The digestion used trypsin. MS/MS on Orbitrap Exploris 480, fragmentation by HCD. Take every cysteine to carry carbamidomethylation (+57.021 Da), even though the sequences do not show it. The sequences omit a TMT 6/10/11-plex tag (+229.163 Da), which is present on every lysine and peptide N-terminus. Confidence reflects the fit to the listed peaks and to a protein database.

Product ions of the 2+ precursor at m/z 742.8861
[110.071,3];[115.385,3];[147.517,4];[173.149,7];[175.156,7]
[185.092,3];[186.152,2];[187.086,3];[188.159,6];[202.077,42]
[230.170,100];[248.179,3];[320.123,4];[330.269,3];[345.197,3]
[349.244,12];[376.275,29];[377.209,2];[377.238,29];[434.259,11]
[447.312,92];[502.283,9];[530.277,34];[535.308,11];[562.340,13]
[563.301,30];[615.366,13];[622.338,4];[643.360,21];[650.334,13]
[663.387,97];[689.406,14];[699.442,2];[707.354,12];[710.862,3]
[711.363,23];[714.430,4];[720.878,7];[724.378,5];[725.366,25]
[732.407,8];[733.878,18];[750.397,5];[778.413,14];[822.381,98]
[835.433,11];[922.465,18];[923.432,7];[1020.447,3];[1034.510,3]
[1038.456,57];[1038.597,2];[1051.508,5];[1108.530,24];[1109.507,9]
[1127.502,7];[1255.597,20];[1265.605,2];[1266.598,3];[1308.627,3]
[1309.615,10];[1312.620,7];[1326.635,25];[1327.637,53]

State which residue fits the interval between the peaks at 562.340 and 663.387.
That is a gap of 101.047, so it matches threonine (T) (residue mass 101.048).

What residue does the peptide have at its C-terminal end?
The residue is lysine (K).

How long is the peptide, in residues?
Length: 10 residues.

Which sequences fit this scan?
{"FGESGN[Deamidated]TDAK": "99%"}

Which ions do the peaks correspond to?
ion	m/z
y_1+	376.275
y_2+	447.312
y_3+	562.340
y_4+	663.387
y_5+	778.413
y_6+	835.433
y_7+	922.465
y_8+	1051.508
y_9+	1108.530
b_1+	377.238
b_2+	434.259
b_3+	563.301
b_4+	650.334
b_5+	707.354
b_6+	822.381
b_7+	923.432
b_8+	1038.456
b_8-H2O+	1020.447
a_1+	349.244
a_3+	535.308
a_4+	622.338
prec-H2O++	733.878
whole tag	230.170